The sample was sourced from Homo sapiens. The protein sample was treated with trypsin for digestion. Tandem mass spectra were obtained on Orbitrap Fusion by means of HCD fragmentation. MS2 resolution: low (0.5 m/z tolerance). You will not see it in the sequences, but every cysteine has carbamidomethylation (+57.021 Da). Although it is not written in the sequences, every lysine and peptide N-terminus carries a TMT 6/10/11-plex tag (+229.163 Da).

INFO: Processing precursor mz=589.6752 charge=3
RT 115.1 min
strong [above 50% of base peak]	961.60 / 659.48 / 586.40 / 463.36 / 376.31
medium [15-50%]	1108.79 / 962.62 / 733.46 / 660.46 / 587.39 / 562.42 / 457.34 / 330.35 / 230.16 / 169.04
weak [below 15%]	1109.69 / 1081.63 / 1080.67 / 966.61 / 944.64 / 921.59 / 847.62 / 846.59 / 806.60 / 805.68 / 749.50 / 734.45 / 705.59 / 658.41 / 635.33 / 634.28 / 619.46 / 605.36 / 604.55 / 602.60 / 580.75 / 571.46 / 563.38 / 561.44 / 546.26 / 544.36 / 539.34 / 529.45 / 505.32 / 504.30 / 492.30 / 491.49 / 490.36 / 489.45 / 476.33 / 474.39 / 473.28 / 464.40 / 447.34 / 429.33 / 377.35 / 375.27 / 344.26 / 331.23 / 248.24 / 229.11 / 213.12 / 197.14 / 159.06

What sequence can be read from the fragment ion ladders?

Precursor neutral mass is 1766.004 Da (m/z 589.6752, charge state 3+).

With water plus a proton (19.018) as the starting point, the y ladder from the C-terminus reads:
y1 376.31: +357.29 = K(+229.16)
y2 463.36: +87.05 = S
y3 562.42: +99.06 = V
y4 659.48: +97.06 = P
y5 806.60: +147.12 = F
y6 921.59: +114.99 = D
The gap from the last y ion to the whole peptide (MH+) is 845.42, which corresponds to residues left unassigned

The b ladder begins at 1.007 (a proton) and is read from the N-terminus:
b1 344.26: +343.25 = N with the terminal +229.16
b2 457.34: +113.08 = L/I
b3 586.40: +129.06 = E
b4 733.46: +147.06 = F
b5 846.59: +113.13 = L/I
b6 961.60: +115.01 = D

The spectrum is assigned to NLEFLDFPVSK, calculated mass 1766.002 Da. The mass differences alone cannot distinguish L from I.

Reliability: 99%
Annotated peaks: y1 376.31; y2 463.36; y3 562.42; y4 659.48; y4^2 330.35; y5 806.60; y6 921.59; b1 344.26; b2 457.34; b3 586.40; b4 733.46; b5 846.59; b6 961.60; y3-H2O 544.36; a2 429.33; y1 M+1 377.35; y2 M+1 464.40; y3 M+1 563.38; b3 M+1 587.39; y4 M+1 660.46; b4 M+1 734.45; b5 M+1 847.62; b6 M+1 962.62